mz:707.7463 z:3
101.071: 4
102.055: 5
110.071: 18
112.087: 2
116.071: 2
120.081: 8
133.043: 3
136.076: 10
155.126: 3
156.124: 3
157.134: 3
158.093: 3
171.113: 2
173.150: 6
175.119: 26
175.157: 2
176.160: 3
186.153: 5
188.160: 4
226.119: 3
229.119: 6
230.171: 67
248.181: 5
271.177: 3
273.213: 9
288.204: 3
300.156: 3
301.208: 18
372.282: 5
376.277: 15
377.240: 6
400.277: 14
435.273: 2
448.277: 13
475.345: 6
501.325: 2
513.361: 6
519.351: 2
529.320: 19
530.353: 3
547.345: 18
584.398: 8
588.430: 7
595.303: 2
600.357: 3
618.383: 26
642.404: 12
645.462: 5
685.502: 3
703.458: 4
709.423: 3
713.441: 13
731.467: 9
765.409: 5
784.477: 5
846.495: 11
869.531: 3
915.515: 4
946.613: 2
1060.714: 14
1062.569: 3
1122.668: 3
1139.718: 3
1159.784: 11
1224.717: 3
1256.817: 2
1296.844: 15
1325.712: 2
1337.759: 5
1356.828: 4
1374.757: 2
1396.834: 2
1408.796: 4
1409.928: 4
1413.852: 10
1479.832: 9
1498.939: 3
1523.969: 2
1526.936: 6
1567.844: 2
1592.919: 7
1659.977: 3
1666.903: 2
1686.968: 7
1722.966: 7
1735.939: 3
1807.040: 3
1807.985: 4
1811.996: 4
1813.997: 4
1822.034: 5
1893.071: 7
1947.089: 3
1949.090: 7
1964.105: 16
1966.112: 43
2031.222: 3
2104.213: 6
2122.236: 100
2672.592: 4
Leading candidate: [TMT6plex]-AVELAANTK[TMT6plex]GIC[Carbamidomethyl]FIR - almost certain
Modifications: a TMT 6/10/11-plex tag on the N-terminus, a TMT 6/10/11-plex tag on K9 and carbamidomethylation on C12
Calculated monoisotopic mass: 2120.2182 Da
Error: -0.5 ppm
Explained intensity: 35%
Taxon: Homo sapiens
Order taken from the database: N7-T8
Fragment matches: immonium E at 102.055; immonium R-NH3 at 112.087; immonium F at 120.081; immonium C(cam) at 133.043; y1-NH3 at 158.093; y1 at 175.119; tag ion at 230.171; y2-NH3 at 271.177; a1 at 273.213; y2 at 288.204; b1 at 301.208; a2 at 372.282; b2 at 400.277; y3 at 435.273; a3 at 501.325; b3 at 529.320; y4 at 595.303; b4 at 642.404; b5 at 713.441; y6 at 765.409; b6 at 784.477; y7 at 1122.668; y9 at 1337.759; b9 at 1356.828; b10-NH3 at 1396.834; y10 at 1408.796; b10 at 1413.852; y11 at 1479.832; a11 at 1498.939; b11 at 1526.936; y12 at 1592.919; b12 at 1686.968

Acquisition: The biological source of the sample is Homo sapiens. Recorded for this sample: strain: iPSC line with NKX2-1 GFP and SFTPC tdTomato reporters; material: iPSC-derived alveolar epithelial type 2 cells; genotype: doxycycline-inducible KRAS G12D in AAVS1; extract: whole proteome; tmt mix: doxycycline vs vehicle. Protein cleavage by trypsin. Spectra from Q Exactive HF-X. Fragments with a clear isotope pattern were recalculated as singly charged ions.